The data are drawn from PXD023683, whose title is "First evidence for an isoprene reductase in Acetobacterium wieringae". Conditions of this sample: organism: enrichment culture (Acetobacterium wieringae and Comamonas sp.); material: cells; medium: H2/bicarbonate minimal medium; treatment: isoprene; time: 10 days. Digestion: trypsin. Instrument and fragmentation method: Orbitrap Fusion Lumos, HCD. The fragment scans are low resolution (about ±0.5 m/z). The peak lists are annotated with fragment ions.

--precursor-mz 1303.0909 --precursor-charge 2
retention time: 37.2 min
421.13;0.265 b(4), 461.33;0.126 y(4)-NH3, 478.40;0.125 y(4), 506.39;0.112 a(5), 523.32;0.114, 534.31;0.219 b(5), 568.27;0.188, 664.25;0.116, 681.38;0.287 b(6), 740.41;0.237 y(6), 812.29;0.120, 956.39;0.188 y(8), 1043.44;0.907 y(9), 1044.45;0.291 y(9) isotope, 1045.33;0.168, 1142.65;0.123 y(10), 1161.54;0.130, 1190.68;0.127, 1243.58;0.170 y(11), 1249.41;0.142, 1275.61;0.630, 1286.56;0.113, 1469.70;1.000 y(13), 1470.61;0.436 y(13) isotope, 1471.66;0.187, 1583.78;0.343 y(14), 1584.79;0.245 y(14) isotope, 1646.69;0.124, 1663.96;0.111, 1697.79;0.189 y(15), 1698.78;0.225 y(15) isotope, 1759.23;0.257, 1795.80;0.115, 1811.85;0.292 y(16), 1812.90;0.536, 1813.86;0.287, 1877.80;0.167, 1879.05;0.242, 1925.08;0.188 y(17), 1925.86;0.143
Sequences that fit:
1) GYEAIFINNNPETVSTDFDTSDR (prob. 0.99)
Modified residues: none | Explained intensity: 60% | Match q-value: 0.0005 | Precursor neutral mass: 2604.167 Da | Residues whose order the peaks leave open: G1-A4, P11-E12, T16-D17, F18-D19, T20-R23